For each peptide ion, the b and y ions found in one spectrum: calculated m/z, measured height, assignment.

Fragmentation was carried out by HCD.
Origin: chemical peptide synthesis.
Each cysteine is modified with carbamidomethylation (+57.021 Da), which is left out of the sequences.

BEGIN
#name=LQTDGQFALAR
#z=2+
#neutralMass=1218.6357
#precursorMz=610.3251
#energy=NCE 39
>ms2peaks
175.119|31% y_1,
242.150|27% b_2,
246.156|15% y_2,
359.240|13% y_3,
430.277|21% y_4,
577.346|31% y_5,
705.404|8% y_6,
762.426|86% y_7,
877.453|36% y_8,
978.500|100% y_9,
1106.559|2% y_10
END

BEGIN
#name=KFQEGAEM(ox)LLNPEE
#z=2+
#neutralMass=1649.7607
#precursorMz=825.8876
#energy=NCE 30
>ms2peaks
148.060|1% y_1,
276.171|1% b_2,
277.103|5% y_2,
374.156|100% y_3,
395.690|1% b_7++,
404.229|2% b_3,
469.208|5% b_8++,
488.199|16% y_4,
525.750|3% b_9++,
533.272|3% b_4,
582.292|1% b_10++,
590.293|1% b_5,
601.283|1% y_5,
639.313|1% b_11++,
661.330|3% b_6,
687.840|1% b_12++,
714.367|1% y_6,
790.373|5% b_7,
937.408|7% b_8,
1050.492|9% b_9,
1163.577|14% b_10,
1277.620|25% b_11
END

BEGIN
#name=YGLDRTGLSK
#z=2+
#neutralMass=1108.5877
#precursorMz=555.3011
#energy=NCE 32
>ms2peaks
147.113|72% y_1,
221.092|39% b_2,
234.145|100% y_2,
331.203|6% y_6++,
334.176|6% b_3,
347.229|8% y_3,
382.190|1% b_7++,
388.717|3% y_7++,
404.250|8% y_4,
438.732|1% b_8++,
445.259|27% y_8++,
449.203|12% b_4,
473.769|77% y_9++,
482.248|3% b_9++,
505.298|11% y_5,
605.304|14% b_5,
661.399|27% y_6,
706.352|6% b_6,
763.373|31% b_7,
776.426|37% y_7,
876.457|95% b_8,
889.510|33% y_8,
946.532|91% y_9,
963.489|54% b_9
END

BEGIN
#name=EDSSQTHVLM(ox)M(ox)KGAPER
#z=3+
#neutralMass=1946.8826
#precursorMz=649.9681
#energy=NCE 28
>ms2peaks
175.119|31% y_1,
245.077|30% b_2,
329.188|4% y_6++,
332.109|7% b_3,
401.214|21% y_3,
402.705|13% y_7++,
419.141|3% b_4,
472.251|13% y_4,
476.223|22% y_8++,
529.273|100% y_5,
532.765|39% y_9++,
547.199|5% b_5,
572.751|2% b_10++,
582.299|23% y_10++,
648.247|3% b_6,
650.829|83% y_11++,
657.368|18% y_6,
701.352|58% y_12++,
710.316|6% b_12++,
765.382|24% y_13++,
774.345|6% b_14++,
785.306|8% b_7,
804.403|10% y_7,
808.898|27% y_14++,
822.871|6% b_15++,
852.414|45% y_15++,
884.374|13% b_8,
887.393|13% b_16++,
909.927|10% y_16++,
997.458|10% b_9,
1144.494|3% b_10,
1291.529|2% b_11
END

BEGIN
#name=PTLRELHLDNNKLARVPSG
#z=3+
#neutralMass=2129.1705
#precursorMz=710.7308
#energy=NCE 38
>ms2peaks
199.108|38% b_2,
260.124|78% y_3,
424.243|69% b_7++,
480.785|15% b_8++,
515.294|24% y_5,
586.331|89% y_6,
595.320|18% b_10++,
597.336|28% b_5,
699.415|100% y_7,
710.886|16% y_13++,
827.510|42% y_8,
847.478|68% b_7,
941.553|25% y_9,
1055.596|43% y_10,
1075.589|38% b_9,
1170.623|48% y_11
END

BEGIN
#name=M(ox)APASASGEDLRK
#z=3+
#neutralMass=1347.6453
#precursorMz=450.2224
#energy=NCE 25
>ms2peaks
147.113|1% y_1,
208.653|1% y_3++,
219.080|15% b_2,
266.166|1% y_4++,
303.214|1% y_2,
316.133|1% b_3,
330.687|1% y_5++,
359.198|2% y_6++,
402.714|3% y_7++,
416.298|3% y_3,
438.233|1% y_8++,
474.202|1% b_5,
481.749|6% y_9++,
517.267|7% y_10++,
531.325|2% y_4,
545.239|1% b_6,
565.794|100% y_11++,
601.312|7% y_12++,
660.367|1% y_5,
717.389|4% y_6,
804.421|4% y_7,
875.458|1% y_8,
962.490|5% y_9,
1033.527|1% y_10
END

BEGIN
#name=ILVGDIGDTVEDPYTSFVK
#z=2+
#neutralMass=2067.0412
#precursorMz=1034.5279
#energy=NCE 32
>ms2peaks
147.113|16% y_1,
227.175|98% b_2,
246.181|17% y_2,
326.244|11% b_3,
393.250|20% y_3,
480.282|23% y_4,
498.292|26% b_5,
581.329|23% y_5,
841.445|100% y_7,
956.472|26% y_8,
1085.515|19% y_9,
1184.583|11% y_10,
1285.631|18% y_11,
1457.679|28% y_13,
1742.812|8% y_16
END

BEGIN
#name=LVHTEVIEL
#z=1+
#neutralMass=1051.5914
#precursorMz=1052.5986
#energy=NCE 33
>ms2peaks
350.219|61% b_3,
451.266|28% b_4,
580.309|100% b_5,
679.377|81% b_6,
792.461|26% b_7,
840.446|15% y_7,
921.504|17% b_8
END

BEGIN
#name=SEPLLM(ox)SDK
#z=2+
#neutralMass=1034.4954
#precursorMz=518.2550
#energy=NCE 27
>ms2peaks
147.113|1% y_1,
217.082|15% b_2,
262.140|1% y_2,
314.135|1% b_3,
349.172|1% y_3,
361.691|1% y_6++,
410.218|100% y_7++,
427.219|1% b_4,
496.207|2% y_4,
609.291|9% y_5,
722.375|5% y_6,
819.428|40% y_7
END

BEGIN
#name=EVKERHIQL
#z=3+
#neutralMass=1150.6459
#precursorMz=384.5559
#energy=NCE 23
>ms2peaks
132.102|100% y_1,
260.160|15% y_2,
390.212|18% b_6++,
446.754|51% b_7++,
462.275|29% y_7++,
510.783|99% b_8++,
779.416|9% b_6
END

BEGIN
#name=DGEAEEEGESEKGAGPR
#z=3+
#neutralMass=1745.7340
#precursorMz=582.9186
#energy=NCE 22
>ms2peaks
173.056|8% b_2,
272.172|7% y_2,
302.098|32% b_3,
373.135|13% b_4,
494.246|18% y_10++,
502.178|8% b_5,
558.768|14% y_11++,
623.289|52% y_12++,
631.221|4% b_6,
687.810|56% y_13++,
723.329|100% y_14++,
787.850|10% y_15++
END

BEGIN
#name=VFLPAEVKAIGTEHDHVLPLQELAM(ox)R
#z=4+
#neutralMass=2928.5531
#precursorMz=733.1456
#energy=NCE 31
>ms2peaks
175.119|3% y_1,
247.144|100% b_2,
253.641|1% y_4++,
322.154|2% y_2,
360.228|12% b_3,
382.192|2% y_6++,
393.191|11% y_3,
487.260|21% y_8++,
506.276|10% y_4,
543.802|2% y_9++,
582.305|1% b_16+++,
615.328|1% b_17+++,
635.318|16% y_5,
653.023|1% b_18+++,
657.361|2% b_6,
661.866|4% y_11++,
685.374|1% b_19+++,
719.380|1% y_12++,
725.384|1% y_19+++,
758.407|2% y_20+++,
763.377|14% y_6,
787.909|1% y_13++,
801.421|1% y_21+++,
804.425|2% b_15++,
808.769|1% b_22+++,
825.100|3% y_22+++,
852.430|5% y_14++,
857.451|74% y_23+++,
872.954|5% b_16++,
876.461|4% y_7,
895.146|30% y_24+++,
902.954|2% y_15++,
922.489|5% b_17++,
931.465|8% y_16++,
944.169|5% y_25+++,
973.514|23% y_8,
979.031|8% b_18++,
988.007|4% y_17++,
1023.525|9% y_18++,
1084.099|2% b_20++,
1086.598|9% y_9,
1087.573|9% y_19++,
1137.107|2% y_20++,
1185.666|3% y_10,
1201.628|2% y_21++,
1237.147|1% y_22++,
1285.673|2% y_23++,
1322.725|1% y_11
END

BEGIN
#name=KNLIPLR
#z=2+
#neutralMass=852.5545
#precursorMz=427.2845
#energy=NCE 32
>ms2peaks
175.119|23% y_1,
243.145|5% b_2,
288.203|1% y_2,
356.229|6% b_3,
385.256|61% y_3,
469.313|3% b_4,
498.340|31% y_4,
566.366|1% b_5,
611.424|54% y_5,
679.450|1% b_6,
725.467|100% y_6
END

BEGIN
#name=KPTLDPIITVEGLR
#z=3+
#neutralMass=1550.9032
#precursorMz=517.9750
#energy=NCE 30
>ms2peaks
175.119|6% y_1,
226.155|2% b_2,
237.637|1% y_4++,
278.160|1% b_5++,
287.171|5% y_5++,
288.203|2% y_2,
326.687|11% b_6++,
337.695|5% y_6++,
345.224|29% y_3,
383.229|3% b_7++,
394.237|7% y_7++,
439.771|3% b_8++,
440.287|4% b_4,
474.267|67% y_4,
490.295|9% b_9++,
499.306|1% y_9++,
555.314|31% b_5,
573.336|44% y_5,
604.350|1% b_11++,
652.366|43% b_6,
674.383|100% y_6,
712.411|1% y_13++,
765.451|81% b_7,
787.467|46% y_7,
878.535|15% b_8,
900.551|1% y_8,
979.582|5% b_9
END